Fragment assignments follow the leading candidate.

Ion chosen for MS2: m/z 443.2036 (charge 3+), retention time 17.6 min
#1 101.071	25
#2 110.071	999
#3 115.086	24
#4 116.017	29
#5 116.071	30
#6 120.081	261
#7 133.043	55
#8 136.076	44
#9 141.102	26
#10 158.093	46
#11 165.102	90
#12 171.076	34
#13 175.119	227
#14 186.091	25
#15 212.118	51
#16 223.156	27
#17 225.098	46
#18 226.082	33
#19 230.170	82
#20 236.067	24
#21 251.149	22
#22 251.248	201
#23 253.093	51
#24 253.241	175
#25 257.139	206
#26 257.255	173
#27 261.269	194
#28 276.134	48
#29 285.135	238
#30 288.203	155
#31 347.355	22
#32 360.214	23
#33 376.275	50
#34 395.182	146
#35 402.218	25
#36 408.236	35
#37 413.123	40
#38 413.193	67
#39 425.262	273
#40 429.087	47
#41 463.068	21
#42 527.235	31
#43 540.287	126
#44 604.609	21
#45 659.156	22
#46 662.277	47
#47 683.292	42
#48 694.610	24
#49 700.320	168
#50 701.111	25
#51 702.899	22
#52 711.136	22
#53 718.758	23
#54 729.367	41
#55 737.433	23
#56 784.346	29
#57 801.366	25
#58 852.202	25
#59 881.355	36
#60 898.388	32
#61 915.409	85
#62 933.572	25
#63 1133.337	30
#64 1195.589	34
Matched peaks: {"y1": 175.119, "y2": 288.203, "y3": 425.262, "y4": 540.287, "y5": 700.320, "y6": 801.366, "y7": 915.409, "b2": 285.135, "b3": 413.193, "b4": 527.235, "y1-17": 158.093, "y3-17": 408.236, "y5-17": 683.292, "y6-17": 784.346, "y7-17": 898.388, "b3-18": 395.182, "a2": 257.139, "int. HL-28": 223.156, "int. DH-28": 225.098, "int. HL": 251.149, "int. DH": 253.093, "int. FQ": 276.134, "int. C(+57.02)DH": 413.123, "immonium Q": 101.071, "immonium H": 110.071, "immonium F": 120.081, "immonium C(cam)": 133.043}
Call: HFQNTC(+57.02)DHLR (prob. 0.99)
Modified residues: carbamidomethylation on C6; Chemical formula: C55H82N20O17S; Theoretical neutral mass: 1326.5888 Da; Backbone bonds with an ion: 8 of 9; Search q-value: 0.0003; Protein match: Vacuolar protein sorting-associated protein 35 (MGAL_10B000338, A0A8B6DMH6); Position in protein: 131-140; Protein's organism: Mytilus galloprovincialis; Residues whose order the peaks leave open: H1-F2

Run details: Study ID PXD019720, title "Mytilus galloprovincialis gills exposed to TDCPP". Species: Mytilus galloprovincialis. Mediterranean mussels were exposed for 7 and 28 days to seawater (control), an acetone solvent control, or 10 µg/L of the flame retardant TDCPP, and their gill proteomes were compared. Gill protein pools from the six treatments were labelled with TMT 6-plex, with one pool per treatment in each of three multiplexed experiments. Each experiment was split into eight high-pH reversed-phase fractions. Experimental condition: run type: fraction series; material: gills; mixed conditions: control, solvent control (acetone) and TDCPP 10 µg/L at 7 and 28 days; extract: high pH reversed-phase peptide fraction; fraction: fraction 1. Digested with trypsin. Mass spectrometer used: LTQ Orbitrap Elite.